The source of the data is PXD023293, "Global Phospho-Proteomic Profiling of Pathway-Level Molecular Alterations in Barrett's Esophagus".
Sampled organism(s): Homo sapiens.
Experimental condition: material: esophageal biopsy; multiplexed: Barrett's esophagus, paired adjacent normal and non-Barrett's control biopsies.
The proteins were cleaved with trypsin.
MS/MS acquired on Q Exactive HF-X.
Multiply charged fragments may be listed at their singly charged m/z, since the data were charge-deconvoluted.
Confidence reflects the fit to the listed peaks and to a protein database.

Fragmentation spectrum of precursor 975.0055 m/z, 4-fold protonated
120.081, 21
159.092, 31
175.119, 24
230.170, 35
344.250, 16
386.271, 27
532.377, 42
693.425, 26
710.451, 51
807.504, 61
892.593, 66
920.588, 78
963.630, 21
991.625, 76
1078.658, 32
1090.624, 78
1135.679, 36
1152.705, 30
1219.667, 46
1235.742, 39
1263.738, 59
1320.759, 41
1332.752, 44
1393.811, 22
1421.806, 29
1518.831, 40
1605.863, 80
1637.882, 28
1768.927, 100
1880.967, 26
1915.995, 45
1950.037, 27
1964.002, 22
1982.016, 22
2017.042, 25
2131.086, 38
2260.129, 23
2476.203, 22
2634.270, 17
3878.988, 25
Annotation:
- 1768.927: y12
- 1605.863: y11
- 920.588: b6
- 1090.624: y7
- 991.625: b7
- 892.593: a6
- 807.504: b5
- 1263.738: b10
- 710.451: b4
- 1219.667: y8
- 1915.995: y13
- 1332.752: y9
- 532.377: y2
- 1320.759: b11
- 1518.831: y10
- 1235.742: a10
- 2131.086: y15
- 1135.679: b9
- 230.170: whole tag
- 1078.658: b8
- 159.092: Imm-W
- 1421.806: b12
- 1637.882: b14
- 386.271: b1
- 1880.967: b16
- 693.425: b4-NH3
- 2017.042: y14
- 175.119: y1
- 2260.129: y16
- 1393.811: a12
- 2476.203: y18
- 1964.002: b17-H2O
- 1982.016: b17
- 120.081: Imm-F
- 963.630: a7
- 2634.270: y20
What it could be: {"(tmt)-RPLNPLASGQGTSEENTFYSWLEGLC(cam)VEK(tmt)R": "99%"}
Modifications: a TMT 6/10/11-plex tag on the N-terminus, carbamidomethylation on C26 and a TMT 6/10/11-plex tag on K29; Calculated monoisotopic mass: 3895.9933 Da; Bonds covered: 22 of 29; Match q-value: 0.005; Protein: ERO1-like protein alpha (ERO1A, Q96HE7); Position in protein: 216-245; Protein's organism: Homo sapiens; Neutral mass: 3895.993 Da